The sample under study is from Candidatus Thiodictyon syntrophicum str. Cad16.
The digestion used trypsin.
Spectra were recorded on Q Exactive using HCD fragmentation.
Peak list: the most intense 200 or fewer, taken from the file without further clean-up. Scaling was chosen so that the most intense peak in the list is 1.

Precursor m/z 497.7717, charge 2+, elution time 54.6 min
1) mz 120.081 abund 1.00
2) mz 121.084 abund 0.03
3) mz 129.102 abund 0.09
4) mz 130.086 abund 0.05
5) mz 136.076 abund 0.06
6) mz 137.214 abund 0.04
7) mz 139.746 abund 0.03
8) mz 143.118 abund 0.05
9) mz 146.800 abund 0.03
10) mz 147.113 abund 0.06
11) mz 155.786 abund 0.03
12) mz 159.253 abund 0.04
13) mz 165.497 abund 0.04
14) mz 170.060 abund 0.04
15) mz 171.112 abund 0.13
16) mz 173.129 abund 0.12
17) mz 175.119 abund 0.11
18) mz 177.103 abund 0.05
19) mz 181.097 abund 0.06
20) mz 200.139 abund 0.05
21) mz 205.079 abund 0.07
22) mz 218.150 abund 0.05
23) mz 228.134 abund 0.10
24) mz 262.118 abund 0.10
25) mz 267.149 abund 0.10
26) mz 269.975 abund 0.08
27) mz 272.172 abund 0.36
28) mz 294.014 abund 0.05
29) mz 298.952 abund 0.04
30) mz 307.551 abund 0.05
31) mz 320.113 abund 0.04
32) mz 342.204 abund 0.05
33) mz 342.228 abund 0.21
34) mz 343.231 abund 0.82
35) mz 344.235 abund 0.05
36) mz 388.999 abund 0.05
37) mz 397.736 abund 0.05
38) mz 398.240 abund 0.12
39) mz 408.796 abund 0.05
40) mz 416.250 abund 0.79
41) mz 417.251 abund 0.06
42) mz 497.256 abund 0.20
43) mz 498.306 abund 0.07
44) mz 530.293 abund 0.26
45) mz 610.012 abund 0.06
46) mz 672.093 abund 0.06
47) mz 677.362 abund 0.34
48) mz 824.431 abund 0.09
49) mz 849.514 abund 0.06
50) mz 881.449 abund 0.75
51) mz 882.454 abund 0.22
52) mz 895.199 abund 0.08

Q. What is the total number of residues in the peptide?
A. Its length is 9 residues.

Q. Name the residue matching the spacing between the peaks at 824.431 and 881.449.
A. A difference of 57.018 is observed; it matches glycine (G), residue mass 57.021.

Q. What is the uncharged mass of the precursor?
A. 993.529 Da, the result of (m/z minus 1.00728) times 2.

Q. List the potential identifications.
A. IGFFNPTAK - 0.99

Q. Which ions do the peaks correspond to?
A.
| m/z | ion |
|---|---|
| 120.08 | F immonium |
| 416.25 | y4 |
| 881.45 | y8 |
| 677.36 | y6 |
| 530.29 | y5 |
| 882.45 | y8 isotope |
| 171.11 | b2 |
| 398.24 | y4-H2O |
| 262.12 | internal FN |
| 129.10 | y1-H2O |
| 824.43 | y7 |
| 417.25 | y4 isotope |
| 147.11 | y1 |
| 218.15 | y2 |
| 200.14 | y2-H2O |
| 143.12 | a2 |
| 130.09 | y1-NH3 |
| 121.08 | F immonium isotope |

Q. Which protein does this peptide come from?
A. Small ribosomal subunit protein bS16 (rpsP, A0A2K8UFB6), residues 36 to 44.

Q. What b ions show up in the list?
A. b2.